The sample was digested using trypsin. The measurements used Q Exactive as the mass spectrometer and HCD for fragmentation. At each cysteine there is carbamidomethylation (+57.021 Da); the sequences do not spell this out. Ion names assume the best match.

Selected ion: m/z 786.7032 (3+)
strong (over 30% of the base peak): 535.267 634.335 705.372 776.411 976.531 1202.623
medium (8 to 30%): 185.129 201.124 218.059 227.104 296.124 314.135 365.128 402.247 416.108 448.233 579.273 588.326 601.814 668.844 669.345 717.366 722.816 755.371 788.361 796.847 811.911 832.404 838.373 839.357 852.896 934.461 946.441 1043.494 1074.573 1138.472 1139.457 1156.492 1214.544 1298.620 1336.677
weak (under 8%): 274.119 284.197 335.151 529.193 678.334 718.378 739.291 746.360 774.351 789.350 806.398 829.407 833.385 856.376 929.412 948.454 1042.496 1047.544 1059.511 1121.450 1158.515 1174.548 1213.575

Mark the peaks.
776.411 (y7), 705.372 (y6), 535.267 (y4), 634.335 (y5), 1202.623 (y11), 976.531 (y9), 601.814 (y11++), 227.104 (internal-EP), 296.124 (internal-PES-H2O), 448.233 (y3), 365.128 (b3), 1139.457 (b11-NH3), 314.135 (internal-PES), 201.124 (internal-TV), 1138.472 (b11-H2O), 218.059 (b2), 185.129 (internal-LA), 335.151 (y2), 856.376 (b8), 739.291 (b7-H2O)

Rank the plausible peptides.
GCFFSGTVNGEPESLAAVSLCR (high, 99%)

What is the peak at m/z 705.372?
mz=705.372; ion=y6; description=the last 6 residues (AVSLCR), charge 1+

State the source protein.
A disintegrin and metalloproteinase with thrombospondin motifs 8 (ADAMTS8, Q9UP79), residues 99 to 120.

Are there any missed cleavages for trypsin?
None present.